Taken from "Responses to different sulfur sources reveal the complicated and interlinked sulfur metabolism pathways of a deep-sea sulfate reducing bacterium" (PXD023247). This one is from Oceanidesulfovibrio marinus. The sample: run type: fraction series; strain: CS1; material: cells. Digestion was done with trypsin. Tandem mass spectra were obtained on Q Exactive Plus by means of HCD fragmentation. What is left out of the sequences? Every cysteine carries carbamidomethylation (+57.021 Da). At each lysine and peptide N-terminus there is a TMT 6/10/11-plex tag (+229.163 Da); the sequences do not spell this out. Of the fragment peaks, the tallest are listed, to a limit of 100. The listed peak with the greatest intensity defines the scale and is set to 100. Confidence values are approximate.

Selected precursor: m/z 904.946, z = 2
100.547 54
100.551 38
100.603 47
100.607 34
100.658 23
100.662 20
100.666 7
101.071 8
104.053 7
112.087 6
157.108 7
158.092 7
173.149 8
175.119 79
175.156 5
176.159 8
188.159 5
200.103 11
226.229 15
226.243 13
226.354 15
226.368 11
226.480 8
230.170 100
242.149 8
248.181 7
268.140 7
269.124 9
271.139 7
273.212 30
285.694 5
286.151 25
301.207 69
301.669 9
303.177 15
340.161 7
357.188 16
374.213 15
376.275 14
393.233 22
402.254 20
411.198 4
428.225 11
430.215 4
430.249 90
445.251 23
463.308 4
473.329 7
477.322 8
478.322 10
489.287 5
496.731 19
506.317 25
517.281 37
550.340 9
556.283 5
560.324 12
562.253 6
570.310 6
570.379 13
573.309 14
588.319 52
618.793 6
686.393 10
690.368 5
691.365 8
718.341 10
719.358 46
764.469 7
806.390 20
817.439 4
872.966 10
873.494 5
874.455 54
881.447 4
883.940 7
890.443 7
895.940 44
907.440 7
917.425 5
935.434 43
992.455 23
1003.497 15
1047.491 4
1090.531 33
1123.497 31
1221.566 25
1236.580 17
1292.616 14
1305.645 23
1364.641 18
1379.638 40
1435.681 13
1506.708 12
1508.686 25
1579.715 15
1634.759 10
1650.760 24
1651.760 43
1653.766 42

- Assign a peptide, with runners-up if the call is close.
  AESAMSEGMLQAAQR
Estimated probability: 0.99

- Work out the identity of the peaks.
  230.17 tag ion | 430.25 b2 | 175.12 y1 | 301.21 b1 | 874.46 y8 | 588.32 b4 | 719.36 b5 | 895.94 parent-H2O++ | 935.43 b7 | 1379.64 y13 | 517.28 b3 | 1090.53 y10 | 1123.50 b9 | 273.21 a1 | 286.15 y2-NH3 | 1508.69 y14 | 1221.57 y11 | 445.25 y4 | 992.46 b8 | 806.39 b6 | 402.25 a2 | 1364.64 b11 | 1236.58 b10 | 357.19 y3-NH3 | 1003.50 y9 | 303.18 y2 | 374.21 y3 | 573.31 y5 | 1292.62 y12 | 1435.68 b12 | 1506.71 b13 | 560.32 a4 | 200.10 int. QA | 428.23 y4-NH3 | 1634.76 b14 | 686.39 y6 | 242.15 int. LQ | 691.37 a5 | 101.07 imm(Q) | 907.44 a7 | 271.14 int. QAA | 104.05 imm(M) | 157.11 y1-H2O | 158.09 y1-NH3 | 570.31 b4-H2O | 112.09 imm(R-NH3) | 556.28 y5-NH3 | 917.43 b7-H2O | 489.29 a3 | 817.44 y7 | 430.22 int. GMLQ

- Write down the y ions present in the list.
  y1, y2, y3, y4, y5, y6, y7, y8, y9, y10, y11, y12, y13 and y14.

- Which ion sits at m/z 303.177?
  At m/z 303.177: y2, corresponding to the last 2 residues (QR), charge 1+.

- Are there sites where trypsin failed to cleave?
  None present.

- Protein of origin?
  Chemotaxis protein (DQK91_14325, A0A6P1ZI13), residues 310 to 324; number of other genes with the same peptide: 1.